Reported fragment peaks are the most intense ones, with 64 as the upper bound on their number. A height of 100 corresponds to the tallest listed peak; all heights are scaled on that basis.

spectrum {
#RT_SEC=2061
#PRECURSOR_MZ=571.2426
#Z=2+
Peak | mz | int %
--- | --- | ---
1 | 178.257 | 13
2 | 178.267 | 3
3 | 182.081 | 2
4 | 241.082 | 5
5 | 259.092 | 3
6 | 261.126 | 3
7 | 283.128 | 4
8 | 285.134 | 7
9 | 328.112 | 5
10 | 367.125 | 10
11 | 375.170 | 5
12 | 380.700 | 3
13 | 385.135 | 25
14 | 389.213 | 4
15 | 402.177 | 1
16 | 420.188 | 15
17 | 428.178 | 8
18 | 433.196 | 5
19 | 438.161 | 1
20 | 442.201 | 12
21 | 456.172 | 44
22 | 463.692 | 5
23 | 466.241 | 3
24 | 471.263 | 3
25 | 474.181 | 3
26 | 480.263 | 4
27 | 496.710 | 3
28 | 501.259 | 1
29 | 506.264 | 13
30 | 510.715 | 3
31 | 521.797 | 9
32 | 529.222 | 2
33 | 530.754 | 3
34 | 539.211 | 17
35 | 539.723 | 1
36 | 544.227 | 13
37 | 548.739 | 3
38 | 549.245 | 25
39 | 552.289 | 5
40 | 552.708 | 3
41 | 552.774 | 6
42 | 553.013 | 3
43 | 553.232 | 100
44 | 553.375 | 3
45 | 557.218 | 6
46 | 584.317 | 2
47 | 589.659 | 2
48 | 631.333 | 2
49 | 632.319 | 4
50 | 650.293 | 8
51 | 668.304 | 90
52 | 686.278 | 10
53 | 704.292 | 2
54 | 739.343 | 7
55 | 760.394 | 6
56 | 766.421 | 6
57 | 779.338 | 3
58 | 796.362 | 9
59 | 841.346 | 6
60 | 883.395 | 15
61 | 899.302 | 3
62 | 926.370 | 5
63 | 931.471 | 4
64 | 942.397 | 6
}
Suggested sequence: EESGATFHTY
Match confidence: 99%
Mods: none | Precursor error: -1.5 ppm | Matched intensity: 50% | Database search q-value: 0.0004 | Measured neutral mass: 1140.471 Da | Order not fixed by the main ion series: T6-F7
Identified fragments: 182.081 y1, 241.082 b2-H2O, 259.092 b2, 283.128 y2, 285.134 internal FH, 328.112 b3-H2O, 385.135 b4-H2O, 402.177 y3-H2O, 420.188 y3, 433.196 y8-H2O++, 442.201 y8++, 456.172 b5-H2O, 474.181 b5, 549.245 y4-H2O, 557.218 b6-H2O, 650.293 y5-H2O, 668.304 y5, 704.292 b7-H2O, 739.343 y6, 796.362 y7, 841.346 b8-H2O, 883.395 y8, 942.397 b9-H2O

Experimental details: Sample species: Homo sapiens. Recorded for this sample: material: brain tumor tissue; clinical group: medulloblastoma; extract: HLA class I immunoprecipitation (W6/32). No protease was added before measurement. Which instrument and fragmentation? Orbitrap Fusion Lumos and CID.